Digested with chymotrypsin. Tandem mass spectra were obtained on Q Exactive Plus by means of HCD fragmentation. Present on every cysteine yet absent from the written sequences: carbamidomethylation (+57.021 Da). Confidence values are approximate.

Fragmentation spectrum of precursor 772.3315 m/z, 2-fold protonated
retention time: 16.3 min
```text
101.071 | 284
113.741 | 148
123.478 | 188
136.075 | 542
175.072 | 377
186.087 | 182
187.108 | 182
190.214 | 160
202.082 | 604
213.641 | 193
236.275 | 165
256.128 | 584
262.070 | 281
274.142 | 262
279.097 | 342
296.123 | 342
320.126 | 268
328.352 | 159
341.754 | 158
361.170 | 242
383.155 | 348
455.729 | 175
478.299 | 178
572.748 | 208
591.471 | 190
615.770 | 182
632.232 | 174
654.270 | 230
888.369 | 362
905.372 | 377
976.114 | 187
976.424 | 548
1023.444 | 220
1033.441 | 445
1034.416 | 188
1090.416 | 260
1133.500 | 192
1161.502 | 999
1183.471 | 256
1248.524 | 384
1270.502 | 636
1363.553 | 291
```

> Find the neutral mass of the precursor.
The neutral mass is 1542.648 Da, from (m/z − 1.00728) × 2.

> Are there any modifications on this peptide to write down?
No modifications to list.

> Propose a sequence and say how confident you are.
SSVSCGRGNAGQSNY (prob. 0.99)

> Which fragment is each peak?
101.071  immonium Q
136.075  immonium Y
175.072  b2
186.087  internal NA
187.108  internal SV
202.082  internal SN
256.128  b3-H2O
274.142  b3
279.097  y2-NH3
296.123  y2
361.170  b4
383.155  y3
572.748  b12-NH3^2+
615.770  b13-H2O^2+
888.369  b9-NH3
905.372  b9
976.424  b10
1023.444  y10
1033.441  b11
1133.500  a12
1161.502  b12
1183.471  y11
1248.524  b13
1270.502  y12

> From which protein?
Fatty acid synthase (FASN, P49327), residues 2020 to 2034.

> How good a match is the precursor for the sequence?
From the calculated m/z, 772.3313, an error of +0.2 ppm follows.

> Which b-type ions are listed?
b2, b3, b4, b9, b10, b11, b12 and b13.